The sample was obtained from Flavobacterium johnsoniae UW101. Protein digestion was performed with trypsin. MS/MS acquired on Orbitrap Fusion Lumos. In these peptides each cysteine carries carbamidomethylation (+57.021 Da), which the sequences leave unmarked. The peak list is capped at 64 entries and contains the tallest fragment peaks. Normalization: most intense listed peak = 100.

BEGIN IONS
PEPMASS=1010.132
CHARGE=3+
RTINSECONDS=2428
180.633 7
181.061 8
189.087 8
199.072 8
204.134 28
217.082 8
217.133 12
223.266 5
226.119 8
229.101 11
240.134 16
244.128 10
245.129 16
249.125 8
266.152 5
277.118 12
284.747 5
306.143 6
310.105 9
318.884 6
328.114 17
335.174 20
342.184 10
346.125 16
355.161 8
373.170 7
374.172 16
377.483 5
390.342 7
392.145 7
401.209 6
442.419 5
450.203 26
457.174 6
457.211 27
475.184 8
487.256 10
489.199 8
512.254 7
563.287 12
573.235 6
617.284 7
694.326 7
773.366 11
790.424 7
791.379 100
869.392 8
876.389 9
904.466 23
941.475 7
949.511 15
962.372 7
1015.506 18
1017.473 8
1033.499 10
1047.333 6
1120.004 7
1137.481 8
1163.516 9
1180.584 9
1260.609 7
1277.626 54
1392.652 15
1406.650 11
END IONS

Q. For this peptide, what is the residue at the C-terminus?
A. K = lysine.

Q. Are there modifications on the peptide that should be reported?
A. Modifications to report: none.

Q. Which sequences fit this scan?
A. ESEFEDKNGTLEEKDPFELPMIDMGK
Confidence: very strong
Other candidates: -

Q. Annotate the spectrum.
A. 204.134 is y2 | 335.174 is y3 | 450.203 is y4 | 563.287 is y5 | 694.326 is y6 | 791.379 is y7 | 904.466 is y8 | 1033.499 is y9 | 1180.584 is y10 | 1277.626 is y11 | 1392.652 is y12 | 1406.650 is y24(2+) | 217.082 is b2 | 346.125 is b3 | 1137.481 is b10 | 876.389 is b15(2+) | 773.366 is y7-H2O | 1015.506 is y9-H2O | 1260.609 is y11-NH3 | 199.072 is b2-H2O | 328.114 is b3-H2O | 475.184 is b4-H2O | 962.372 is b8-NH3 | 189.087 is a2 | 217.133 is int PF-CO | 229.101 is int PM | 244.128 is int DK | 245.129 is int PF | 249.125 is int EF-CO | 277.118 is int EF | 342.184 is int LPM | 355.161 is int EDK-H2O | 373.170 is int EDK | 374.172 is int PFE | 392.145 is int FED | 457.211 is int PMID | 487.256 is int PFEL | 489.199 is int DPFE

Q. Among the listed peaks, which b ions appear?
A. b2, b3, b10 and b15.

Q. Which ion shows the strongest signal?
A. The peak at m/z 791.379 comes from y7, that is, the last 7 residues (PMIDMGK), charge 1+.

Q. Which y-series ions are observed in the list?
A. y2, y3, y4, y5, y6, y7, y8, y9, y10, y11, y12 and y24.

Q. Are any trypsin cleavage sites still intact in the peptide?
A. Missed cleavage count: 2; located after K7 and K14.